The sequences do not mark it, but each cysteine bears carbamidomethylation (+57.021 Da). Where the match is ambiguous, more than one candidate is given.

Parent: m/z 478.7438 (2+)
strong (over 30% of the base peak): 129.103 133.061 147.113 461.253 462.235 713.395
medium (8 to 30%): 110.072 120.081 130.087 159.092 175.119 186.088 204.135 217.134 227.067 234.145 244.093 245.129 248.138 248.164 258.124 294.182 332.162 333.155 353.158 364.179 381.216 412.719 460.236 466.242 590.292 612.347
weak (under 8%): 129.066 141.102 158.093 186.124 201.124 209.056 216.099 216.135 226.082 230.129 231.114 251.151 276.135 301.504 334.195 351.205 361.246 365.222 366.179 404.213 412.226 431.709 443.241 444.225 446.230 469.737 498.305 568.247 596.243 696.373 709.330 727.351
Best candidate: ENTNHITK
Match probability: 0.85
Alternative assignments: none in contention
PTMs: none; Error: +0.8 ppm; Explained intensity: 32%; Order not fixed by the main ion series: E1-N2
What each peak is:
* 110.07 = imm H
* 129.10 = y1-H2O
* 130.09 = y1-NH3
* 147.11 = y1
* 216.10 = a2
* 226.08 = b2-H2O
* 227.07 = b2-NH3
* 244.09 = b2
* 248.16 = y2
* 353.16 = int. TNH
* 361.25 = y3
* 466.24 = int. TNHI
* 469.74 = prec-H2O 2+
* 498.31 = y4
* 568.25 = a5
* 596.24 = b5
* 612.35 = y5
* 696.37 = y6-NH3
* 709.33 = b6
* 713.40 = y6

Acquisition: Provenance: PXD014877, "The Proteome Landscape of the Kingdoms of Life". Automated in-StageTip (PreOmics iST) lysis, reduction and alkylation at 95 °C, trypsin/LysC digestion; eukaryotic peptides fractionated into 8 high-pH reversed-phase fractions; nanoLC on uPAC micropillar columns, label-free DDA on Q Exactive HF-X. The sample: organism: Gallus gallus; fraction: high-pH fraction 7. Proteolysis was carried out with trypsin. Ions fragmented via HCD.